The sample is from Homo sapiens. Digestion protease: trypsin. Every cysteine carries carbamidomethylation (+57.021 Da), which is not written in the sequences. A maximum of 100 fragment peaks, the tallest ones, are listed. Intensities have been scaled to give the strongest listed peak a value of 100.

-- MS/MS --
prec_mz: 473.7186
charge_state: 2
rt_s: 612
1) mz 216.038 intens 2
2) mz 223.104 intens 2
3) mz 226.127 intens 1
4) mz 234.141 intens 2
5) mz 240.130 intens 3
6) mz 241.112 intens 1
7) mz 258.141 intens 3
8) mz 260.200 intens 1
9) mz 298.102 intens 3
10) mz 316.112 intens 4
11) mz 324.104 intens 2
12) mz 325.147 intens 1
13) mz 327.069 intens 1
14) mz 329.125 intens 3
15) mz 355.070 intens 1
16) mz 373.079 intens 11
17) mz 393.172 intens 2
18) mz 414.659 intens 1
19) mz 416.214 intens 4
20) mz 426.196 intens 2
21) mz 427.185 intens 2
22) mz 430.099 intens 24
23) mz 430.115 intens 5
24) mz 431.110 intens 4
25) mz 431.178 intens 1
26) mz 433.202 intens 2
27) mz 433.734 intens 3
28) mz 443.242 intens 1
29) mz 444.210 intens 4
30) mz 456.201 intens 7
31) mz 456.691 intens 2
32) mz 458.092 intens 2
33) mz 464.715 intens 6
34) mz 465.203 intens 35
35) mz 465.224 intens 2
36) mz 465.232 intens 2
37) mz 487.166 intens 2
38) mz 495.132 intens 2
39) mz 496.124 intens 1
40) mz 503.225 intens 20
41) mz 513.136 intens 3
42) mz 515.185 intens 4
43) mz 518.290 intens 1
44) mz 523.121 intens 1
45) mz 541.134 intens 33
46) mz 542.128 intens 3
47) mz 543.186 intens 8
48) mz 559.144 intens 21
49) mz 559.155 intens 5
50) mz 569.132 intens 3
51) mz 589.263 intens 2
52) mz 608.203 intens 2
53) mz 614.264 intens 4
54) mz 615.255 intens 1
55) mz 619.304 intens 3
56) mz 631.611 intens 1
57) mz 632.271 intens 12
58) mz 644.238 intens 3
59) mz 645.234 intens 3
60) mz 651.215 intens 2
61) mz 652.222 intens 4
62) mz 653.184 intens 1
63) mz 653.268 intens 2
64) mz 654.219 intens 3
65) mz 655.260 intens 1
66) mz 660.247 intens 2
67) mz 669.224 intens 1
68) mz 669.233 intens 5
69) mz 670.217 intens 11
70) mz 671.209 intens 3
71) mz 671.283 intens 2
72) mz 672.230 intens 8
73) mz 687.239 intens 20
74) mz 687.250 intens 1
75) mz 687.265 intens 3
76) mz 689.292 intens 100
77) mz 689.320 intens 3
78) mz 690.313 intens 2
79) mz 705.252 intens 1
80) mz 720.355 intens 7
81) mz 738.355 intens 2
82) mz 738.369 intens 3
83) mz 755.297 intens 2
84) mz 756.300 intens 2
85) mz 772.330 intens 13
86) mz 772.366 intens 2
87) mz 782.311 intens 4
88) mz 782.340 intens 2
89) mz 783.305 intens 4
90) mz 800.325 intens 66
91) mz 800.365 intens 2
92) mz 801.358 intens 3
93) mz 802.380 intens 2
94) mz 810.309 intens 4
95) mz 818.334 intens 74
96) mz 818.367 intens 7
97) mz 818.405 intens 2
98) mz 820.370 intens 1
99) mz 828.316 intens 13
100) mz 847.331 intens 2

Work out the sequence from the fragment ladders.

The precursor m/z of 473.7186 at charge 2+ translates to a neutral mass of 945.423 Da.

y ladder (C-terminus first), start = water + proton (19.018):
y2 260.200: +241.182 = possibly K + L/I
y3 503.225: +243.025 = Y(+79.97)
y4 632.271: +129.046 = E
y5 689.292: +57.021 = G
y6 818.334: +129.042 = E
Whole peptide (MH+) minus the last y ion: 128.10 = K

Reading the b ions from the N-terminus, with a proton (1.007) as the start:
b ion 444.210: +443.203 = an open gap
b ion 687.239: +243.029 = Y(+79.97)
b ion 800.325: +113.086 = L/I
Last b -> MH+ - H2O (whole peptide): 128.09 = K

Record: peptide KEGEY[Phospho]IK, matched; mass 945.421 Da, calculated. The steps do not tell L from I, so the letters chosen there are not shown by the ladders.

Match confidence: high
Fragment assignments:
- y2, 260.200
- EGE-H2O internal, 298.102
- EGE internal, 316.112
- EY[Phospho]-H2O internal, 355.070
- EY[Phospho] internal, 373.079
- a4, 416.214
- b4-H2O, 426.196
- b4-NH3, 427.185
- GEY[Phospho] internal, 430.099
- b4, 444.210
- parent-H2O++, 464.715
- parent-NH3++, 465.203
- y3, 503.225
- GEY[Phospho]I internal, 543.186
- EGEY[Phospho] internal, 559.144
- y4-H2O, 614.264
- y4, 632.271
- b5-H2O, 669.224
- b5-NH3, 670.217
- y5-H2O, 671.283
- b5, 687.239
- y5, 689.292
- a6, 772.330
- b6-H2O, 782.311
- b6-NH3, 783.305
- b6, 800.325
- y6, 818.334